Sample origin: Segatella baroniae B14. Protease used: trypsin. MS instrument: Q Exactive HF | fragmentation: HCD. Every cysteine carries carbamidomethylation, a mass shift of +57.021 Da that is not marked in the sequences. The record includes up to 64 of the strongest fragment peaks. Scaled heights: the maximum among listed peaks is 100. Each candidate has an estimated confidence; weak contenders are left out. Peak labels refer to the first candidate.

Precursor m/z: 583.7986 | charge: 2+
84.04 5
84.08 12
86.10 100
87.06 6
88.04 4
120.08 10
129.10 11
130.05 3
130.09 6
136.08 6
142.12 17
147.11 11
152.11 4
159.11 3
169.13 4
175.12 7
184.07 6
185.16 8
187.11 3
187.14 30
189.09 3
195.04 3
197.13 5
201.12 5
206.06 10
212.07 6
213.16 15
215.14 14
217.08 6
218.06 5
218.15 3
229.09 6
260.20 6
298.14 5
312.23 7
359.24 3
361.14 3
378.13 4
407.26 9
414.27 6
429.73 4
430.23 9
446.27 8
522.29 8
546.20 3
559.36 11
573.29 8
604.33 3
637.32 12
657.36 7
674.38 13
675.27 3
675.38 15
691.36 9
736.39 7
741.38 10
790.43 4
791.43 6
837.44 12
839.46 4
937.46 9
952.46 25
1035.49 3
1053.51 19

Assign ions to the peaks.
84.08 immonium K-17, 86.10 immonium L/I, 88.04 immonium D, 120.08 immonium F, 129.10 y1-18, 130.09 y1-17, 147.11 y1, 187.14 a2, 189.09 int TD-28, 197.13 b2-18, 201.12 int TV, 215.14 b2, 217.08 int TD, 260.20 y2, 378.13 int DDF, 407.26 y3, 522.29 y4, 637.32 y5, 736.39 y6, 837.44 y7, 952.46 y8, 1035.49 y9-18, 1053.51 y9

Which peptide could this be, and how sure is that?
* ITDTVDDFLK | high
Likely interfering peptide: KADLTGAISVVSASDIAK/3 at m/z 582.66, with 218.15 y2, 604.33 y6, 657.36 b7, 691.36 y7, 790.43 y8